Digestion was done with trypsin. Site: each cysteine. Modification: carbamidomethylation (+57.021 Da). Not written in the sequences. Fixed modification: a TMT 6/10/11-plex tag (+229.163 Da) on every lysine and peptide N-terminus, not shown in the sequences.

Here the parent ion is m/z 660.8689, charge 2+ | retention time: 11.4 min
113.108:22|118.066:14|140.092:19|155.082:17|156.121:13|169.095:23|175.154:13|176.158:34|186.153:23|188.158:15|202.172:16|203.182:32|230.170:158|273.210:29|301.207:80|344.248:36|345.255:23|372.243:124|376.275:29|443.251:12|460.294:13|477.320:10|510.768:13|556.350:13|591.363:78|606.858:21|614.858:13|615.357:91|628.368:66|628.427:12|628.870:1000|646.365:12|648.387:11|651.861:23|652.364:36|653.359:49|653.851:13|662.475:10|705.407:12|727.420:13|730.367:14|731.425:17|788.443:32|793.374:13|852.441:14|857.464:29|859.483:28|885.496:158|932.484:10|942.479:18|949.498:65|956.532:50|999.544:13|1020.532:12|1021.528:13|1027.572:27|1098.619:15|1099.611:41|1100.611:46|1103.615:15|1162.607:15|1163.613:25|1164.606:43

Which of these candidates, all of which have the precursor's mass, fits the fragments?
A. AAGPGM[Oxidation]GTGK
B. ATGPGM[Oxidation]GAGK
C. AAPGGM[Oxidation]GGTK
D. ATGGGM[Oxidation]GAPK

Best fit: C
The b and y ion matches total 8 for A, 4 for B, 10 for C and 4 for D.

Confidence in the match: 99%
Peak assignments:
intact tag	230.17
a1	273.21
b1	301.21
a2	344.25
b2	372.24
y1	376.28
y2-NH3	460.29
y2	477.32
y9++	510.77
y4	591.36
prec-CH4SO++	628.87
prec-H2O++	651.86
prec-NH3++	652.36
b6	730.37
y6-CH4SO	731.43
y7-CH4SO	788.44
y7	852.44
y8-CH4SO	885.50
y8	949.50
y9-CH4SO	956.53
y9	1020.53
y9 13C	1021.53